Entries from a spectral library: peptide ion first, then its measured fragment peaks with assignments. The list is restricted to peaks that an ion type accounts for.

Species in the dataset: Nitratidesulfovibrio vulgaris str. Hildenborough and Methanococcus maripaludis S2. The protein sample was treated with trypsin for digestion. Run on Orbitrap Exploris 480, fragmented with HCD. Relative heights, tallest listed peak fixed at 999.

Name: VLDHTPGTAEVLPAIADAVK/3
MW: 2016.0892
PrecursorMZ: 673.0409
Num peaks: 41
102.055 75 immonium E
129.102 23 y1-H2O+
141.103 38 PA-CO internal
147.114 25 y1+
169.098 79 PA internal
185.167 35 a2+
201.088 36 AE internal
282.183 53 LPA internal
317.221 29 y3+
353.220 26 PAIA internal
392.733 383 y8++
432.249 45 y4+
437.724 71 b9-H2O++
446.733 49 b9++
449.277 47 y9++
456.208 25 PGTAE internal
465.249 24 b4+
468.249 75 PAIAD internal
502.247 82 b10-H2O++
503.284 75 y5+
511.252 208 b10++
539.284 95 PAIADA internal
548.283 26 b5-H2O+
551.778 24 b11-H2O++
560.788 33 b11++
566.296 178 b5+
616.368 105 y6+
687.406 99 y7+
720.362 24 b7+
784.460 999 y8+
803.410 43 b8-H2O+
821.411 55 b8+
874.452 26 b9-H2O+
892.461 129 b9+
897.542 124 y9+
996.623 35 y10+
1003.483 55 b10-H2O+
1021.498 493 b10+
1102.560 35 b11-H2O+
1120.569 264 b11+
1233.651 57 b12+
Conf.: 0.99

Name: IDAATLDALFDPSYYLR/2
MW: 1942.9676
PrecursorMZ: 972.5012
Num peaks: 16
120.081 639 immonium F
175.120 190 y1+
229.119 133 b2+
300.157 234 b3+
454.231 194 b5-H2O+
472.243 133 b5+
728.362 156 y12-NH3++
798.419 999 y6+
913.446 182 y7+
1060.514 360 y8+
1173.602 203 y9+
1244.646 178 y10+
1359.675 311 y11+
1360.673 319 y11+ iso1
1472.756 130 y12+
1473.761 132 y12+ iso1
Conf.: 0.99